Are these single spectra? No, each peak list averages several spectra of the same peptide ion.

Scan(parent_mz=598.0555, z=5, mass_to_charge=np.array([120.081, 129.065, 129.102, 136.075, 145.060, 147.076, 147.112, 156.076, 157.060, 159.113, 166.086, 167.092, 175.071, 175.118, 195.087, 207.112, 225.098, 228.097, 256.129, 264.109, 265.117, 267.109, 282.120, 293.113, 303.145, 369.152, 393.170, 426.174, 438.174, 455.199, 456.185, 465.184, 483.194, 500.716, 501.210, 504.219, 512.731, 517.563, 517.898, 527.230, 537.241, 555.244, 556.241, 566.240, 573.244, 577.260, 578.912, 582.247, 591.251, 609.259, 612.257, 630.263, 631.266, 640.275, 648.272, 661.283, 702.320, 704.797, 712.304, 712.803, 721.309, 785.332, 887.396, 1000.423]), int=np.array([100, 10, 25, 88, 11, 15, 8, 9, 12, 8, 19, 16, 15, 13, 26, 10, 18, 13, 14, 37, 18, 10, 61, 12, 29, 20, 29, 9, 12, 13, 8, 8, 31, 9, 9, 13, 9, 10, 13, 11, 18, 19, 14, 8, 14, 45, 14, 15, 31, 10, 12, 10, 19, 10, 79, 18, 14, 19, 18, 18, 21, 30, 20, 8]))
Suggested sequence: SGHSSVFGQHESGSGHSSAYSQHGSGSGHF
Confidence: 99%
Modifications: none
Molecular formula: C124H172N42O46
Calculated mass: 2985.2411 Da
Share of listed intensity explained: 75%
Cleavages seen: 19 of 29
Organism: Homo sapiens
Peak labels: 120.08 Imm-F; 136.08 Imm-Y; 648.27 y7; 282.12 b3; 577.26 b11++; 264.11 b3-H2O; 591.25 y6; 785.33 y8; 393.17 y8++; 303.15 y2; 195.09 int(GH); 721.31 b15++; 887.40 b9; 369.15 b4; 704.80 y14++; 166.09 y1; 225.10 int(HS); 712.80 b15-NH3++; 537.24 b6-H2O; 661.28 y13++; 712.30 b15-H2O++; 167.09 int(GH-CO); 175.07 int(SS); 582.25 y11++; 147.08 int(SS-CO); 573.24 y6-H2O; 702.32 b7; 504.22 y5; 612.26 b12-NH3++; 157.06 int(SS-H2O); 438.17 b5-H2O; 145.06 b2; 267.11 int(HE); 640.28 b13-H2O++; 630.26 y7-H2O; 500.72 y10++; 512.73 b10++; 501.21 y10++ M+1; 1000.42 y10; 456.19 b5

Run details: The sample was obtained from Homo sapiens. Fragment ions were generated by HCD.